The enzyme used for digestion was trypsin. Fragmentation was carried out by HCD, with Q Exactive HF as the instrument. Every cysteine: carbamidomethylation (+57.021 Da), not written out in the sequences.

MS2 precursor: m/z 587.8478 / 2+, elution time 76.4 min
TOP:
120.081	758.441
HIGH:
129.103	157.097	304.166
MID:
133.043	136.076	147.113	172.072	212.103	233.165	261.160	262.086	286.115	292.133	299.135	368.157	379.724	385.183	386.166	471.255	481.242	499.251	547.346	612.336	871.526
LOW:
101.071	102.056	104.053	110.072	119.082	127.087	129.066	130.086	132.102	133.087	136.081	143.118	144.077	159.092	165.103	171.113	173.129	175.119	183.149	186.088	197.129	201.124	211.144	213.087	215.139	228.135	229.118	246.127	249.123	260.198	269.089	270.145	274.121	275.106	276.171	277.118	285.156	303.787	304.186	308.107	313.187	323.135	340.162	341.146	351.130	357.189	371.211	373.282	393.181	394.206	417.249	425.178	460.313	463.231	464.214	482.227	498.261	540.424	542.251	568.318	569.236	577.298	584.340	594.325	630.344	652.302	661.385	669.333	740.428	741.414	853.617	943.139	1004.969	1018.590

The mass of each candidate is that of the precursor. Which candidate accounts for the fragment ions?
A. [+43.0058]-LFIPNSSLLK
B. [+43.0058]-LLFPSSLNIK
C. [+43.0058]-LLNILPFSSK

Choose A, [+43.0058]-LFIPNSSLLK. The b and y ion matches total 13 for A, 8 for B and 3 for C.

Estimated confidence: probable
Assigned peaks: 147.113 = y1, 260.198 = y2, 373.282 = y3, 460.313 = y4, 547.346 = y5, 661.385 = y6, 758.441 = y7, 379.724 = y7++, 871.526 = y8, 1018.590 = y9, 157.097 = b1, 304.166 = b2, 417.249 = b3, 130.086 = y1-NH3, 740.428 = y7-H2O, 741.414 = y7-NH3, 371.211 = y7-NH3++, 129.103 = a1, 276.171 = a2, 173.129 = int. SL-CO, 183.149 = int. IP-CO, 201.124 = int. SL, 211.144 = int. IP, 212.103 = int. PN, 233.165 = int. FI-CO, 261.160 = int. FI, 299.135 = int. PNS, 386.166 = int. PNSS, 499.251 = int. PNSSL, 612.336 = int. PNSSLL, 120.081 = immonium F